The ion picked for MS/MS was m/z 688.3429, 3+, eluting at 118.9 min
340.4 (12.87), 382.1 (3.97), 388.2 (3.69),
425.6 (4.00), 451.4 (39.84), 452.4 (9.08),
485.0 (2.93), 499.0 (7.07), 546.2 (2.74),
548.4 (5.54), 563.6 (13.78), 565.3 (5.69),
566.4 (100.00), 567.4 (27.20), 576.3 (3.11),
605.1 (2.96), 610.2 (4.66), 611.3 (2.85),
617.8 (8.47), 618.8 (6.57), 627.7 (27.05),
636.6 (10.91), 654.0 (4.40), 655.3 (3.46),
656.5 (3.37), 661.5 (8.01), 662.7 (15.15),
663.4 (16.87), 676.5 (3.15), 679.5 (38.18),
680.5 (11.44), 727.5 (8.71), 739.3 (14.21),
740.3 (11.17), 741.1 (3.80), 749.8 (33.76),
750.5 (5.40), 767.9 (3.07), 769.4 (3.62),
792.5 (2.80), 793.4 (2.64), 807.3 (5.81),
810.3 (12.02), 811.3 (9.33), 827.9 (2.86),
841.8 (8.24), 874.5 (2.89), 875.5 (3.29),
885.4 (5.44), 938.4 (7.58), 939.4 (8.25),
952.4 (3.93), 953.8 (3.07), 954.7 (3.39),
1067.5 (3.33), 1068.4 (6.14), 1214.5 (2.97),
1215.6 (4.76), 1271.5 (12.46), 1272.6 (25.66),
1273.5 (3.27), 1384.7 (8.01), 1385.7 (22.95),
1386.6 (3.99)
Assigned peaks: 451.4 (y1), 566.4 (y2), 679.5 (y3), 340.4 (y3^2+), 792.5 (y4), 499.0 (y6^2+), 563.6 (y7^2+), 662.7 (y9^2+), 727.5 (y10^2+), 841.8 (y12^2+), 382.1 (b3), 610.2 (b5), 739.3 (b6), 810.3 (b7), 938.4 (b8), 1067.5 (b9), 1214.5 (b10), 1271.5 (b11), 636.6 (b11^2+), 1384.7 (b12), 749.8 (b13^2+), 548.4 (y2-H2O), 661.5 (y3-H2O), 627.7 (y8^2+ or b11-H2O^2+), 452.4 (y1 iso1), 567.4 (y2 iso1), 680.5 (y3 iso1)
Candidate: YMSPMEAQEFGILDK[TMTpro]
Confidence: high
Runners-up: none in contention
Monoisotopic mass: 2062.0076 Da | Precursor error: -0.3 ppm | Explained intensity: 67% | Bond coverage: 11 of 14 | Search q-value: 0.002 | Taxon: Homo sapiens | Neutral mass: 2062.007 Da

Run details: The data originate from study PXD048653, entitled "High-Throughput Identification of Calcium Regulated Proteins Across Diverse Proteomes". Sample organism: Homo sapiens. Experimental condition: strain: HEK293T; material: cell lysate, soluble fraction after heating; treatment: thermal gradient 42-62 °C (PISA); fraction: 2. Proteins were cut into peptides with trypsin. Instrument: Orbitrap Eclipse (fragmentation by CID). Fragment m/z values are accurate only to about 0.5.